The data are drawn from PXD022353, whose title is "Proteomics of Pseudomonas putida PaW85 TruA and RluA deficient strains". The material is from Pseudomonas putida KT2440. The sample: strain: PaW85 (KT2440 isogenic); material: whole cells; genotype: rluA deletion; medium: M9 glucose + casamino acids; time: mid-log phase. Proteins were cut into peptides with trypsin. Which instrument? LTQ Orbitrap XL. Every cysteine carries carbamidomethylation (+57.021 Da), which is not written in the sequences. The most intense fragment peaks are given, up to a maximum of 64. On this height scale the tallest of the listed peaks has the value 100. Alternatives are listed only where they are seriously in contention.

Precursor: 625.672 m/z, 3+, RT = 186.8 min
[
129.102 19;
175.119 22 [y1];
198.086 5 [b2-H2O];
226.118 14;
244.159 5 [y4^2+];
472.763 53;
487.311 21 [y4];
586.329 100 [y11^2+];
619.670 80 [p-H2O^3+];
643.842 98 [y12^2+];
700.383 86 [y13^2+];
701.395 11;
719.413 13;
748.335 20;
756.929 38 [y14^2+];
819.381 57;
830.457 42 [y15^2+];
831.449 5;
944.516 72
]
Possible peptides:
- QSFLLDGTLANLDVGRR | high
Theoretical neutral mass: 1874.0010 Da
Share of listed intensity explained: 65%
Bond coverage: 7 of 16
Taxon: Pseudomonas putida
Measured neutral mass: 1873.994 Da
Order not fixed by the main ion series: Q1-S2, G7-D13, V14-R16